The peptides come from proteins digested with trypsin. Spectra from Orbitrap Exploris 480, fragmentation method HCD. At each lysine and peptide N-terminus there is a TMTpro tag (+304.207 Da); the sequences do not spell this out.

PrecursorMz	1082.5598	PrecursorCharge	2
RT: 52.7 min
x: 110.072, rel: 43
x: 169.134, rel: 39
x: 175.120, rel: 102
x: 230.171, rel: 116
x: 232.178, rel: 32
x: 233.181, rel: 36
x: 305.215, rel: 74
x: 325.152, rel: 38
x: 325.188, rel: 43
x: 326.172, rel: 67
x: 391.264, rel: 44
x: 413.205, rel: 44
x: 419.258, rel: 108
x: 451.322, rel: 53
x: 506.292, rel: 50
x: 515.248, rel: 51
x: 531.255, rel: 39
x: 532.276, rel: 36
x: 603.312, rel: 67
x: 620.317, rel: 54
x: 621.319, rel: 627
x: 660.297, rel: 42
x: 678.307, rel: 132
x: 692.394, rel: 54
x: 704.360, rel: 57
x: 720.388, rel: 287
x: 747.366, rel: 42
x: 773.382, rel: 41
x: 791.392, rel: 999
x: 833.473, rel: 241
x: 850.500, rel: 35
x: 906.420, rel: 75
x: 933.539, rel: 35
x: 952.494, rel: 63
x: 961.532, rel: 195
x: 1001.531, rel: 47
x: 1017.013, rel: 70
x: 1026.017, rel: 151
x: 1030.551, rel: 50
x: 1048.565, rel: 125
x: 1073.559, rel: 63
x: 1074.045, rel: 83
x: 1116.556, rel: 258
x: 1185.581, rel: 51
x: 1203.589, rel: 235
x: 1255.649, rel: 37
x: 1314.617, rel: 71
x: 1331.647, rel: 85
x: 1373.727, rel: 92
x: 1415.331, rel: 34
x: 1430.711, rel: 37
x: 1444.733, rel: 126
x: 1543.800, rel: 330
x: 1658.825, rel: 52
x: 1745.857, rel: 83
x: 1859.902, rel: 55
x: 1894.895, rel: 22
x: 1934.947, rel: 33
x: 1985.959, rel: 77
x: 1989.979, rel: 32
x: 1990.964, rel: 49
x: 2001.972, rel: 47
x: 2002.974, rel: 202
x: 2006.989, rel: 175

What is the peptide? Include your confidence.
NSDVLQSPLDSTARDEL (99%)

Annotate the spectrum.
532.276: y4+
603.312: y5+
704.360: y6+
791.392: y7+
906.420: y8+
1116.556: y10+
1203.589: y11+
1331.647: y12+
1444.733: y13+
1543.800: y14+
1658.825: y15+
1745.857: y16+
419.258: b1+
506.292: b2+
621.319: b3+
720.388: b4+
833.473: b5+
961.532: b6+
1048.565: b7+
1373.727: b10+
952.494: b15++
1017.013: b16++
515.248: y4-NH3+
773.382: y7-H2O+
1185.581: y11-H2O+
1314.617: y12-NH3+
1030.551: b7-H2O+
391.264: a1+
692.394: a4+
933.539: a6+
1073.559: precursor-H2O++
1074.045: precursor-NH3++
326.172: int. PLD
413.205: int. SPLD
305.215: cleaved tag